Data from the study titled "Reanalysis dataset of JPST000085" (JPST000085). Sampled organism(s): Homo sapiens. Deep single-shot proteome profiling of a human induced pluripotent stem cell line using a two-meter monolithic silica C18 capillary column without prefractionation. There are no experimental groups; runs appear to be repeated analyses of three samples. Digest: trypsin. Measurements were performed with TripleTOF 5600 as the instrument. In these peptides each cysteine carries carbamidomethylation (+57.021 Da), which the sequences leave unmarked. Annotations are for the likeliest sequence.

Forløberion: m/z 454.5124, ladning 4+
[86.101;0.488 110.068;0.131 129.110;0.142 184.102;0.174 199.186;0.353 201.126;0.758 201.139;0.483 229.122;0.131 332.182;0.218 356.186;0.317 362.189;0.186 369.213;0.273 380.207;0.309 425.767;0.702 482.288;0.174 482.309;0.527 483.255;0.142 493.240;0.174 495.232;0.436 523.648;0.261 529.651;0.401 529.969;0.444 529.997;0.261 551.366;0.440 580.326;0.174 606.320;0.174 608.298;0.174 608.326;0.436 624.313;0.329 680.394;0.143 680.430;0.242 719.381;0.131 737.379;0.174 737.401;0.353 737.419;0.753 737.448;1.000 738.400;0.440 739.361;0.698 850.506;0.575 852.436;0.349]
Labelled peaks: 680.39 is y5 | 737.42 is y6 +G | 369.21 is y6^2 | 850.51 is y7 +I | 482.29 is y8^2 +L | 229.12 is b2 +DL | 608.30 is b5 +EHL | 852.44 is b7 +ML | 483.26 is b8^2 +L | 201.13 is a2
Top candidate: DLEHLMLLIGELYKK (90%)
Molecular formula: C84H139N19O23S; Precursor error: +10.6 ppm; Share of listed intensity explained: 25%; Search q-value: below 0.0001; Source protein: Nuclear pore complex protein Nup205 (NUP205, Q92621); Organism: Homo sapiens; Order taken from the database: D1-L2, E3-L5, M6-L7, E11-K15